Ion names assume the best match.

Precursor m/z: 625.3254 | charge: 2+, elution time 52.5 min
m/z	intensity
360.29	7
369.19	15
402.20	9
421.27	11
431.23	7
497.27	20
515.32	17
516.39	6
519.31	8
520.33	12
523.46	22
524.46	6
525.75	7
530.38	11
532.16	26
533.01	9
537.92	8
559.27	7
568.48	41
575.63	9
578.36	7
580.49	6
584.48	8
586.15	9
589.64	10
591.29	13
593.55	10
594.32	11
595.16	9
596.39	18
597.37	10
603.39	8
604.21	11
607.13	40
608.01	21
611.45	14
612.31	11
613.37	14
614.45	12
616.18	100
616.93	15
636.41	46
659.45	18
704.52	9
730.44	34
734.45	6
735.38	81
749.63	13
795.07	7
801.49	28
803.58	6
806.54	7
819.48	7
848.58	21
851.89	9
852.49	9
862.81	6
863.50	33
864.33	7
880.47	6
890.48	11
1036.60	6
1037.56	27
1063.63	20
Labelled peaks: 360.29 -> y4, 530.38 -> y6, 659.45 -> y7, 730.44 -> y8, 801.49 -> y9, 1063.63 -> y11, 520.33 -> b5, 591.29 -> b6, 819.48 -> b8, 890.48 -> b9, 421.27 -> a4, 616.18 -> precursor-H2O^2
Match: VSDFAAEVAAAAK (firm, 99%)
Modifications: none; Mass error: +1.0 ppm; Explained intensity: 26%; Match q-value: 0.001; Order not shown by the fragments: V1-S2, D3-F4, A10-K13

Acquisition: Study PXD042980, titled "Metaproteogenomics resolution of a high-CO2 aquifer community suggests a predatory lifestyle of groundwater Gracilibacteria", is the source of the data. The sample: organism: groundwater microbial community; material: filtered groundwater biomass; setting: high-CO2 cold-water geyser groundwater; extract: SDS protein extract, in-gel tryptic digest. The proteins had been digested by trypsin. Fragmentation: CID; instrument: LTQ Orbitrap Elite. Low-resolution MS/MS; allow 0.5 m/z on fragment masses.